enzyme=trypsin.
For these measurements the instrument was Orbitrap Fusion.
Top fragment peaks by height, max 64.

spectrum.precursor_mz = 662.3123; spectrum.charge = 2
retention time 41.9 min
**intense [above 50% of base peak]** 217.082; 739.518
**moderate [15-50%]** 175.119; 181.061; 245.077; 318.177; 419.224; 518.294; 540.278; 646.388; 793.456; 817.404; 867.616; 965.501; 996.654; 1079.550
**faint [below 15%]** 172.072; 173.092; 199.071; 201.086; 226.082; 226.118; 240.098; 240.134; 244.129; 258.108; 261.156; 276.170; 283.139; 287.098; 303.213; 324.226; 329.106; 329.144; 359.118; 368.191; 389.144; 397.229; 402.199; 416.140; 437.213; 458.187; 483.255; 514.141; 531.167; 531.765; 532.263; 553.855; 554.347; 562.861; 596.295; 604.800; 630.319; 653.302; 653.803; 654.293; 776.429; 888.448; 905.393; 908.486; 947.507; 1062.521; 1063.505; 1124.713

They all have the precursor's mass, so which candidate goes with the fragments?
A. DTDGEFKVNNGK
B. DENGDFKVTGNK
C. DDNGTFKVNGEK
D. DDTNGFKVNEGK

Candidate B. In terms of matched b and y ions, the counts are 3 for A, 18 for B, 1 for C and 1 for D.

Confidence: 99%
Peak annotations: 172.072 [internal-NG]; 217.082 [a2]; 244.129 [y2-NH3]; 245.077 [b2]; 261.156 [y2]; 276.170 [internal-FK]; 287.098 [internal-NGD]; 318.177 [y3]; 359.118 [b3]; 397.229 [y7(2+)]; 402.199 [y4-NH3]; 416.140 [b4]; 419.224 [y4]; 483.255 [y9(2+)]; 514.141 [b5-NH3]; 518.294 [y5]; 531.167 [b5]; 531.765 [y10-NH3(2+)]; 532.263 [y10-NH3(2+) M+1]; 540.278 [y10(2+)]; 604.800 [y11(2+)]; 646.388 [y6]; 653.302 [parent-H2O(2+)]; 653.803 [parent-NH3(2+)]; 776.429 [y7-NH3]; 793.456 [y7]; 905.393 [b8]; 908.486 [y8]; 965.501 [y9]; 1062.521 [y10-NH3]; 1079.550 [y10]